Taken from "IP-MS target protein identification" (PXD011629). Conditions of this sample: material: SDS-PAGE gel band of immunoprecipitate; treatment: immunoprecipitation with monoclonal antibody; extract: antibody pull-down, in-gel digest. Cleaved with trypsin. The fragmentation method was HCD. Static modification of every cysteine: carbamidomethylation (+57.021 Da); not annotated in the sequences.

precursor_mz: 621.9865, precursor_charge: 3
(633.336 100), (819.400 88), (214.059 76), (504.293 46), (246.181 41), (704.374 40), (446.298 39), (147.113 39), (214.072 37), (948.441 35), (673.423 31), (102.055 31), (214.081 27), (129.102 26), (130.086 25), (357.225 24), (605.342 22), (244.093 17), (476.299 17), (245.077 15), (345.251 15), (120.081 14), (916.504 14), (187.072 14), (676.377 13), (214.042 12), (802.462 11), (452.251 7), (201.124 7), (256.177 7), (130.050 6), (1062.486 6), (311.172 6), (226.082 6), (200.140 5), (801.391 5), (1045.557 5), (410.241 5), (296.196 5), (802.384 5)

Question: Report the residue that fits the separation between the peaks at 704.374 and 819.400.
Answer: Between the peaks lies a gap of 115.026, matching aspartate (D), for which the residue mass is 115.027.

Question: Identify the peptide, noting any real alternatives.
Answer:
- RVTFEADENENITVVK, probability 0.99

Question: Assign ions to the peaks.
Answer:
- 633.336: b(5)
- 819.400: b(7)
- 504.293: b(4)
- 246.181: y(2)
- 704.374: b(6)
- 446.298: y(4)
- 147.113: y(1)
- 948.441: b(8)
- 673.423: y(6)
- 102.055: imm. E
- 129.102: y(1)-H2O
- 130.086: y(1)-NH3
- 357.225: b(3)
- 605.342: a(5)
- 244.093: int. EN
- 476.299: a(4)
- 245.077: int. DE
- 345.251: y(3)
- 120.081: imm. F
- 916.504: y(8)
- 187.072: int. AD
- 676.377: a(6)
- 802.462: y(7)
- 201.124: int. VT
- 256.177: b(2)
- 1062.486: b(9)
- 226.082: int. EN-H2O
- 801.391: b(7)-H2O
- 1045.557: y(9)

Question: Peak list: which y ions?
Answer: y1, y2, y3, y4, y6, y7, y8 and y9.

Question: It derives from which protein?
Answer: MICOS complex subunit MIC19 (CHCHD3, Q9NX63, Homo sapiens), residues 9 to 24.